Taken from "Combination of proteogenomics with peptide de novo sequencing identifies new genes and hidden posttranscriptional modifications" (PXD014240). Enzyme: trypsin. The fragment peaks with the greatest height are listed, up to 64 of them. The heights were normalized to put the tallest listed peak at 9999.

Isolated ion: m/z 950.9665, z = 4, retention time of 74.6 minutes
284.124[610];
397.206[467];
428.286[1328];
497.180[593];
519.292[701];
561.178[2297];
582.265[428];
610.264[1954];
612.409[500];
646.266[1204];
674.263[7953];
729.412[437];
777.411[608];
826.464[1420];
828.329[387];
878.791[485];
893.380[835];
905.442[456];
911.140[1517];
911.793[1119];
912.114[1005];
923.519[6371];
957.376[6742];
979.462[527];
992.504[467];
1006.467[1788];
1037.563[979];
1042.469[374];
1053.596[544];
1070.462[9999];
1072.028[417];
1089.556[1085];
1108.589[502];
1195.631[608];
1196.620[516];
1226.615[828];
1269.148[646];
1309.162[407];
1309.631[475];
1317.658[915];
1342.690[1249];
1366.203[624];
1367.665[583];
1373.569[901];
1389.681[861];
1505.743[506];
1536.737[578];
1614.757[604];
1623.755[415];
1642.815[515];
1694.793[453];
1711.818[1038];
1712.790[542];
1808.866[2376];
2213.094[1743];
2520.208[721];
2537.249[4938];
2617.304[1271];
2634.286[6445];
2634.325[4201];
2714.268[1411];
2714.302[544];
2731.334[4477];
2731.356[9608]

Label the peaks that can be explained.
y6 = 729.412 | y7 = 826.464 | y8 = 923.519 | y9 = 1037.563 | y9^2 = 519.292 | y10 = 1108.589 | y11 = 1195.631 | y12 = 1342.690 | y13 = 1505.743 | y14 = 1642.815 | y17^2 = 979.462 | y20 = 2213.094 | y23 = 2537.249 | y23^2 = 1269.148 | y24 = 2634.325 | y24^2 = 1317.658 | y24^3 = 878.791 | y25 = 2731.356 | y25^2 = 1366.203 | y25^3 = 911.140 | b4 = 561.178 | b5 = 674.263 | b7 = 828.329 | b8 = 957.376 | b9 = 1070.462 | b28^2 = 1536.737 | y23-NH3 = 2520.208 | y24-NH3 = 2617.304 | y24-NH3^2 = 1309.162 | y25-NH3 = 2714.302 | b4-CH4SO = 497.180 | b5-CH4SO = 610.264 | b8-CH4SO = 893.380 | b9-CH4SO = 1006.467 | b16-H2O = 1712.790 | a5 = 646.266 | a9 = 1042.469 | int. PGE = 284.124 | int. IPGE = 397.206

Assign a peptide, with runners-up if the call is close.
(ac)-M(ox)M(ox)SHIPGEIPPPNLAALAEDHYFSANPPPKDLEK
Chance of being right: 0.99

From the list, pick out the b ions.
b4, b5, b7, b8, b9 and b28.

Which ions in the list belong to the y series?
y6, y7, y8, y9, y10, y11, y12, y13, y14, y17, y20, y23, y24 and y25.